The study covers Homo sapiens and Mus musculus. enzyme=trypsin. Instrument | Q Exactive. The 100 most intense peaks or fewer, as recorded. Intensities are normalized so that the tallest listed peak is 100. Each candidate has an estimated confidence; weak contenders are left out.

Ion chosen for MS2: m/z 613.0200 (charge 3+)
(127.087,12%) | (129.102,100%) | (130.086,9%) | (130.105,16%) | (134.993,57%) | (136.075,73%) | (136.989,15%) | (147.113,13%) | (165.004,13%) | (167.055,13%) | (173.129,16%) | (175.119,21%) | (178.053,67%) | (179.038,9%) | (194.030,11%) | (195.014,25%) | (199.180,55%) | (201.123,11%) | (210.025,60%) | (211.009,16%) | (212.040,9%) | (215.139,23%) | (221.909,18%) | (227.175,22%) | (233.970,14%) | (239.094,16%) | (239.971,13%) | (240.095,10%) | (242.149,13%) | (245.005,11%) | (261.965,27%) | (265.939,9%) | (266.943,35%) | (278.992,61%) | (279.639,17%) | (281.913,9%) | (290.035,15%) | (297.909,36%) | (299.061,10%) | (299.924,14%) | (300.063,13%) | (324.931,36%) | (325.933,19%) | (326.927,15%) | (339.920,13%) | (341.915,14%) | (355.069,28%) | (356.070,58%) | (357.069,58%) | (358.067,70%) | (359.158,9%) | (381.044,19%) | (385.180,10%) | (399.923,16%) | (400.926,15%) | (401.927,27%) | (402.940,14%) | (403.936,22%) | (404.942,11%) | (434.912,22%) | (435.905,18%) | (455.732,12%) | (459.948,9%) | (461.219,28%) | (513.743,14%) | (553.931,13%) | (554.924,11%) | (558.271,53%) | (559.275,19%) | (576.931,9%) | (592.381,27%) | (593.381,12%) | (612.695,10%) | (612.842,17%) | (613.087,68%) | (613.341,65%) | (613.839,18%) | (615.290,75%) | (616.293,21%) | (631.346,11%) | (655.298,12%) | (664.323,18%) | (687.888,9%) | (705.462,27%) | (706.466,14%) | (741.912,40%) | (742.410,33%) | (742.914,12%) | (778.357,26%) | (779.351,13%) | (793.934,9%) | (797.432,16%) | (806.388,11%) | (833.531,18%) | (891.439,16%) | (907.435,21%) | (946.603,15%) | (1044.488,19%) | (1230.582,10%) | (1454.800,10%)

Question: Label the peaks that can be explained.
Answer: 129.102 -> y1-H2O+ | 130.086 -> y1-NH3+ | 130.105 -> y1-H2O+ isotope | 136.075 -> Y immonium | 147.113 -> y1+ | 199.180 -> a2+ | 227.175 -> b2+ | 279.639 -> y6++ | 461.219 -> y5+ | 558.271 -> y6+ | 559.275 -> y6+ isotope | 592.381 -> PPKGVL internal | 593.381 -> PPKGVL internal isotope | 615.290 -> y7+ | 616.293 -> y7+ isotope | 741.912 -> y15++ | 742.410 -> y15++ isotope | 742.914 -> y15++ 2nd isotope | 778.357 -> y8+ | 797.432 -> y16-NH3++ | 833.531 -> b8+ | 891.439 -> y9+ | 946.603 -> b9+

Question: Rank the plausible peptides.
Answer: LLQPPKGVLLYGPPGCGK (prob. 99%)

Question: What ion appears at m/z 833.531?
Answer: The signal at m/z 833.531 is annotated b8+: the first 8 residues (LLQPPKGV), charge 1+.

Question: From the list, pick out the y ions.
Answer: y1, y5, y6, y7, y8, y9 and y15.

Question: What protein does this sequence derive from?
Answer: Outer mitochondrial transmembrane helix translocase (ATAD1, Q8NBU5, Homo sapiens), residues 122 to 139; number of other genes with the same peptide: 1.